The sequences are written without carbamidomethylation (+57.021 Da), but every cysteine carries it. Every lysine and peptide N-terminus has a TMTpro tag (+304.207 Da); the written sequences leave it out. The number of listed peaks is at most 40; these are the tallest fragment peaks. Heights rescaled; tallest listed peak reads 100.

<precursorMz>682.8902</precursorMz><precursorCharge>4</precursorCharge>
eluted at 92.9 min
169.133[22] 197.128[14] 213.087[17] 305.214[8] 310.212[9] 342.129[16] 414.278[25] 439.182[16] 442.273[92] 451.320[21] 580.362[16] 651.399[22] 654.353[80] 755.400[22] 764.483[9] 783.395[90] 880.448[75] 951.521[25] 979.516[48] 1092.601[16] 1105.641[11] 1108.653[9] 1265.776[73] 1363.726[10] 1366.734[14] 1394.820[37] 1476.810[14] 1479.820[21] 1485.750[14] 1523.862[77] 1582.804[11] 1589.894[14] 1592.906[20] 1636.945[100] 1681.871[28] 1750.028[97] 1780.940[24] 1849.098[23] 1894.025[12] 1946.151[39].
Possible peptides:
1. HPDEPVLLEEPVVLALAEK with a sodium ion in place of a proton (+21.982 Da); the site is not settled - 90%
Protein match: Aldo-keto reductase family 1 member A1 (Akr1a1, P51635); Taxon: Rattus norvegicus; Precursor neutral mass: 2727.532 Da
Fragment matches: 169.13 -> internal-PV-CO | 197.13 -> internal-PV | 213.09 -> internal-PD | 305.21 -> intact tag | 310.21 -> internal-PVL | 342.13 -> internal-PDE | 414.28 -> a1 | 439.18 -> internal-PDEP | 442.27 -> b1 | 451.32 -> y1 | 580.36 -> y2 | 651.40 -> y3 | 654.35 -> b3 | 755.40 -> a4 | 764.48 -> y4 | 783.40 -> b4 | 880.45 -> b5 | 951.52 -> a6 | 979.52 -> b6 | 1092.60 -> b7 | 1394.82 -> y10 | 1485.75 -> b10 | 1523.86 -> y11 | 1582.80 -> b11 | 1636.95 -> y12 | 1681.87 -> b12 | 1750.03 -> y13 | 1780.94 -> b13 | 1849.10 -> y14 | 1894.03 -> b14 | 1946.15 -> y15

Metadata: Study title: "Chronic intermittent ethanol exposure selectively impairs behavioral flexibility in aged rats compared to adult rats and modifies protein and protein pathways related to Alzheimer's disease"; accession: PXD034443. The sample was taken from Rattus norvegicus. Conditions of this sample: material: hippocampus; time: aged (70 weeks old at start); tmt mix: ethanol gavage and water gavage rats; fraction: 19. Proteins were subjected to digestion with trypsin. The instrument used was Q Exactive HF.